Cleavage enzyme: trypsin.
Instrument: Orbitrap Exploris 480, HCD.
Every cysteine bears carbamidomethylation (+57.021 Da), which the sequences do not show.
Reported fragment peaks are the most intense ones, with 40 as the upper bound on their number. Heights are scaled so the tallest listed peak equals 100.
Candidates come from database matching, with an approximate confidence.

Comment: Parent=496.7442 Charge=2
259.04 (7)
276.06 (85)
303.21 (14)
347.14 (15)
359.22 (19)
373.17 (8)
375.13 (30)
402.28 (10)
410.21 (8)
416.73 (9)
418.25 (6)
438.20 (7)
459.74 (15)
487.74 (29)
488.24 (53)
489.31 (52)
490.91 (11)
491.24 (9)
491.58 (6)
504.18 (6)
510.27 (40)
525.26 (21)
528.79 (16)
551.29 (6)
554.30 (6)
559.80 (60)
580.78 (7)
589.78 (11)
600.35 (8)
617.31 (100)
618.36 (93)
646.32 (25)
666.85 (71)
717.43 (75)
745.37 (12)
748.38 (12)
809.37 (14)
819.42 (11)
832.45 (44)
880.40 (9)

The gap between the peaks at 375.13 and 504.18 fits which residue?
The distance between the peaks is 129.05, which fits the residue mass of glutamate (E), 129.04.

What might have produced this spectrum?
1. CDVESVKR | 0.99

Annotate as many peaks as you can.
276.06 = b2; 303.21 = y2; 347.14 = a3; 359.22 = y6^2; 375.13 = b3; 402.28 = y3; 416.73 = y7^2; 487.74 = precursor-H2O^2; 488.24 = precursor-NH3^2; 489.31 = y4; 504.18 = b4; 600.35 = y5-H2O; 618.36 = y5; 717.43 = y6; 832.45 = y7